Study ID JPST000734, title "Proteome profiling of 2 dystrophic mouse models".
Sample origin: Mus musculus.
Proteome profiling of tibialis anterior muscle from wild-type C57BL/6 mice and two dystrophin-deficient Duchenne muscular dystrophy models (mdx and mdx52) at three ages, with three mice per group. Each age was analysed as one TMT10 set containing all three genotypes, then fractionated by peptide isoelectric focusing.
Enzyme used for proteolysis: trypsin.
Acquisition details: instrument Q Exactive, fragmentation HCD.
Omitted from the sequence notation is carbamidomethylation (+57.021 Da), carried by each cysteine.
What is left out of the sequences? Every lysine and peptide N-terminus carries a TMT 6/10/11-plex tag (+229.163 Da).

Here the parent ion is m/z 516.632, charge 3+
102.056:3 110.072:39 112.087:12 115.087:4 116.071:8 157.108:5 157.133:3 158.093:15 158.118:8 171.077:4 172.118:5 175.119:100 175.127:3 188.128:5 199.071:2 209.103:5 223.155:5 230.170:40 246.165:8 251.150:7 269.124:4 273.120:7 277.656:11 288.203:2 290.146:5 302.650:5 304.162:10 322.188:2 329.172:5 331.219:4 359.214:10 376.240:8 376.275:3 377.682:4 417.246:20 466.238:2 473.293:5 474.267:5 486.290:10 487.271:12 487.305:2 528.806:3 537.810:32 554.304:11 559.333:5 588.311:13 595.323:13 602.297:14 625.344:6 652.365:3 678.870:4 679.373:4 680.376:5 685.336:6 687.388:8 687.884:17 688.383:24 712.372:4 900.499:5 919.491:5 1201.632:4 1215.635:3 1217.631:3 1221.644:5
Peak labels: y1 at 175.12; y4 at 474.27; b1 at 359.21; b5²⁺ at 473.29; b6²⁺ at 537.81; b7²⁺ at 595.32; b9²⁺ at 687.39; y1-H2O at 157.11; y1-NH3 at 158.09; b6-H2O²⁺ at 528.81; b9-NH3²⁺ at 678.87; a1 at 331.22; immonium E at 102.06; immonium R-NH3 at 112.09; whole tag at 230.17; b9-NH3²⁺ 13C at 679.37
ID: EAASKEDLAR - 0.95
Mods: only the fixed ones; Elemental formula: C60[13C]8H116N16[15N]2O22; Monoisotopic mass: 1546.8721 Da; Protein's organism: Mus musculus; Precursor neutral mass: 1546.874 Da; Order not fixed by the main ion series: A2-K5, L8-A9